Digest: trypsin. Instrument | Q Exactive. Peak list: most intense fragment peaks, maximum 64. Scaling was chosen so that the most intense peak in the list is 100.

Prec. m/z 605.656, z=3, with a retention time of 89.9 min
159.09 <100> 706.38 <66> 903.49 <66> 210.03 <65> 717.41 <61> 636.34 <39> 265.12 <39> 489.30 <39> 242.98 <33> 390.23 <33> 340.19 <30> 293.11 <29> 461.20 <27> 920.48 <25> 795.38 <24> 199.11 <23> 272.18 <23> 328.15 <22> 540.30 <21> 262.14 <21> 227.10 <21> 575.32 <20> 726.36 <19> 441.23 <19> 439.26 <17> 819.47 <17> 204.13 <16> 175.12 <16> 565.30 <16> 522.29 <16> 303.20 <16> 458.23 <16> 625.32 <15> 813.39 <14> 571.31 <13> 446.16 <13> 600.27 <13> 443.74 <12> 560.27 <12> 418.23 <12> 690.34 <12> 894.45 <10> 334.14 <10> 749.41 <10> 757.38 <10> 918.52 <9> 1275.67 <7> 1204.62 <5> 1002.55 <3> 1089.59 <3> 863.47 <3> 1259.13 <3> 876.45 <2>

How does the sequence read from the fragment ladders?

The uncharged mass of the precursor at m/z 605.656 (3+) is 1813.946 Da.

y ions, from the C-terminus, starting at water plus a proton (19.018):
y2 262.14: +243.12 = tentatively D + K, or R + S, order unknown
y3 390.23: +128.09 = K
y4 489.30: +99.07 = V
y6 717.41: +228.11 = tentatively D + L/I, or E + V, or M + P, order unknown
y7 903.49: +186.08 = W
y8 1002.55: +99.06 = V
y9 1089.59: +87.04 = S
y10 1204.62: +115.03 = D
y11 1275.67: +71.05 = A
Remaining mass between the last y ion and MH+: 539.28 = a gap (residues unknown)

b fragments, read from the N-terminus, starting with one proton (1.007):
b2 199.11: +198.10 = tentatively P + T, order unknown
b3 328.15: +129.04 = E
b4 441.23: +113.08 = L/I
b5 540.30: +99.07 = V
b? 726.36: +186.06 = tentatively W, or A + D, or E + G, order unknown
b? 813.39: +87.03 = S

Result: [198.10 Da]ELVADSVW[228.11 Da]VK[243.12 Da], incomplete where a mass is shown. Each L may be isoleucine.

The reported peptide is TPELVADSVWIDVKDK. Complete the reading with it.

198.10: TP, 198.100 by calculation
228.11: ID, 228.111 by calculation
243.12: DK, 243.122 by calculation
Calculated mass 1813.946 Da; observed 1813.946 Da.

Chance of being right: 0.99
Annotated peaks:
159.09 → Imm-W
903.49 → y7
717.41 → y6
489.30 → y4
390.23 → y3
340.19 → int. PEL
795.38 → b8-H2O
199.11 → b2
328.15 → b3
540.30 → b5
262.14 → y2
227.10 → int. PE
726.36 → b7
441.23 → b4
439.26 → int. PELV
522.29 → b5-H2O
458.23 → int. DVKD
625.32 → int. PELVAD
813.39 → b8
443.74 → y7-NH3++
894.45 → b9-H2O
1275.67 → y11
1204.62 → y10
1002.55 → y8
1089.59 → y9